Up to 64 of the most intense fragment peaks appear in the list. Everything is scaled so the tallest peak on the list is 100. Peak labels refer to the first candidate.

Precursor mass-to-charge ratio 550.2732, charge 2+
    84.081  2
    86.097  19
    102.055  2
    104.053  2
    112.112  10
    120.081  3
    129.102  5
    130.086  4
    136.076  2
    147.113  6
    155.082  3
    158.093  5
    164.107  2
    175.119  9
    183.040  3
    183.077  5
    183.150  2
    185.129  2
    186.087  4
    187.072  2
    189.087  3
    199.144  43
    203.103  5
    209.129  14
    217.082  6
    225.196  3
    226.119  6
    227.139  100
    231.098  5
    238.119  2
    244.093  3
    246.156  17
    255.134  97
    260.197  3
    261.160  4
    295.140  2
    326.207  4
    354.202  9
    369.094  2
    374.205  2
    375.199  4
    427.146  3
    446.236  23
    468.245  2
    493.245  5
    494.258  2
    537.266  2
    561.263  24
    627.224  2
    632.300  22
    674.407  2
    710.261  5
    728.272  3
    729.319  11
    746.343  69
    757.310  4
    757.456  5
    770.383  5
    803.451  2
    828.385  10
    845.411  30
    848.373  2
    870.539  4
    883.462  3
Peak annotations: no assignments
Proposed peptide: unassigned

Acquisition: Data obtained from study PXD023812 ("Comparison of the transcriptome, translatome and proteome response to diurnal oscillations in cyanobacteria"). Derived from Synechocystis sp. PCC 6803 substr. GT-I. Conditions of this sample: strain: PCC 6803 substrain GT-I; material: cells; medium: BG-11; setting: turbidostat photobioreactor, artificial day-night light regime, 7% CO2. Enzyme used for proteolysis: trypsin. Mass spectrometer: Q Exactive HF. Fragmentation method: HCD.